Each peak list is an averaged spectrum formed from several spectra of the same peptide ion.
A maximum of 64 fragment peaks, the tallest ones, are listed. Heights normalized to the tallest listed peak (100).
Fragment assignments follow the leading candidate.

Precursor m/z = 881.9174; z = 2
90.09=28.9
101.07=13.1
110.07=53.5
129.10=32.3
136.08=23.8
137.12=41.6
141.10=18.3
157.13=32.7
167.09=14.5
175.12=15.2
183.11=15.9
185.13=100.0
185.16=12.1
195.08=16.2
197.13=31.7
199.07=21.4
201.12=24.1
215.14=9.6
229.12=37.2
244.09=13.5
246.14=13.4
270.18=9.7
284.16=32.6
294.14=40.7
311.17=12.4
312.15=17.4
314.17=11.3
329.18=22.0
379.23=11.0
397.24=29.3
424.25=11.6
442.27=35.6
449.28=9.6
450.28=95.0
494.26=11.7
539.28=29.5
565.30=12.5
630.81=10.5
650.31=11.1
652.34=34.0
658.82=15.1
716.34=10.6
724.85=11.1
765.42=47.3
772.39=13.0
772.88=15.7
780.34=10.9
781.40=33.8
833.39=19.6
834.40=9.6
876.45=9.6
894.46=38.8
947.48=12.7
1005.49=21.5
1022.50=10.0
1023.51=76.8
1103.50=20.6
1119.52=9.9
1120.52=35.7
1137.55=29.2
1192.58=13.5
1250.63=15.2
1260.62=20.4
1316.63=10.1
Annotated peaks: 1119.52: y8, 229.12: b2 +LD, 201.12: a2
Leading candidate: LDM(+57.02)LNEELSDK(+57.02)ER(+57.02)
Probability correct: 0.30
Alternative assignments: LDM(+57.02)LNEELSDKE(+57.02)R(+57.02) (confidence 0.05); LDM(+57.02)LNE(+57.02)ELSDKER(+57.02) (confidence 0.05); LDM(+57.02)LNEE(+57.02)LSDKER(+57.02) (confidence 0.05)
The doubt is over which residue is modified.

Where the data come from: The biological source of the sample is Escherichia coli. Method used for fragmentation: HCD.